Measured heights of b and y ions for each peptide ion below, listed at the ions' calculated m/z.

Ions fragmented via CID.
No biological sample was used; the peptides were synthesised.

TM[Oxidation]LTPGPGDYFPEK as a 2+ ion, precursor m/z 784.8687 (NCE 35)
249.090=50 b2
362.174=60 b3
373.208=80 y3
463.222=230 b4
520.277=30 y4
553.761=40 y10(2+)
604.285=20 y11(2+)
617.296=10 b6
683.340=40 y5
734.345=10 y13(2+)
886.398=20 b9
952.441=50 y8
1009.463=40 y9
1049.461=20 b10
1106.515=1000 y10
1196.529=100 b11
1207.563=110 y11
1320.647=90 y12
1422.625=10 b13

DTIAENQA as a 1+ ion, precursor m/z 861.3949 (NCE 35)
330.166=20 b3
332.156=100 y3
401.203=40 b4
461.199=50 y4
530.246=140 b5
532.236=230 y5
644.289=230 b6
645.320=100 y6
746.368=10 y7
772.347=1000 b7

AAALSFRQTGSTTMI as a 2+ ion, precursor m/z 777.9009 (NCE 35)
263.142=106 y2
364.190=61 y3
414.235=30 b5
465.238=61 y4
552.270=61 y5
561.303=30 b6
609.291=182 y6
614.803=45 y11(2+)
646.833=515 b13(2+)
671.345=106 y12(2+)
706.864=91 y13(2+)
710.339=136 y7
712.354=1000 b14(2+)
717.404=121 b7
742.382=76 y14(2+)
838.398=45 y8
845.463=151 b8
946.510=439 b9
994.499=61 y9
1003.532=197 b10
1090.564=182 b11
1141.567=76 y10
1191.612=258 b12
1228.599=91 y11
1292.659=303 b13

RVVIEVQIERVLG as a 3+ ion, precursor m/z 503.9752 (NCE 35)
189.123=68 y2
343.713=68 y6(2+)
348.724=114 b6(2+)
407.743=68 y7(2+)
412.753=159 b7(2+)
444.293=45 y4
457.277=45 y8(2+)
468.329=45 b4
469.295=387 b8(2+)
533.816=45 b9(2+)
573.336=250 y5
597.372=114 b5
611.867=136 b10(2+)
661.401=1000 b11(2+)
686.420=159 y6
696.440=91 b6
717.943=114 b12(2+)
814.478=182 y7
824.499=68 b7

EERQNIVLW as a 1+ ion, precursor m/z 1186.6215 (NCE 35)
415.194=60 b3
543.252=40 b4
657.295=60 b5
770.379=70 b6
869.448=160 b7
928.536=670 y7
982.532=500 b8
1057.579=1000 y8

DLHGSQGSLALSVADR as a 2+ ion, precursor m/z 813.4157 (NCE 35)
290.146=10 y2
361.183=50 y3
366.177=100 b3
423.199=50 b4
460.251=40 y4
483.736=10 b10(2+)
510.231=50 b5
547.283=170 y5
638.289=100 b6
660.367=120 y6
695.311=40 b7
699.360=1000 y14(2+)
731.405=150 y7
755.902=310 y15(2+)
782.343=40 b8
844.489=70 y8
895.427=50 b9
931.521=80 y9
966.464=110 b10
988.542=290 y10
1079.548=150 b11
1116.601=130 y11
1166.580=30 b12
1203.633=170 y12
1260.654=520 y13
1265.648=30 b13
1336.686=20 b14
1451.713=70 b15

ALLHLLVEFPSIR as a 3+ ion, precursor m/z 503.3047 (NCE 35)
175.119=10 y1
236.648=280 y4(2+)
288.203=10 y2
310.182=270 y5(2+)
331.223=30 b6(2+)
375.235=170 y3
380.758=140 b7(2+)
424.237=60 y7(2+)
435.271=20 b4
445.279=390 b8(2+)
472.288=1000 y4
480.779=160 y8(2+)
518.813=300 b9(2+)
567.340=30 b10(2+)
605.851=10 y10(2+)
619.356=260 y5
661.440=110 b6
662.393=140 y11(2+)
667.398=20 b12(2+)
748.399=130 y6
760.508=160 b7
847.467=20 y7
889.551=250 b8
1036.619=100 b9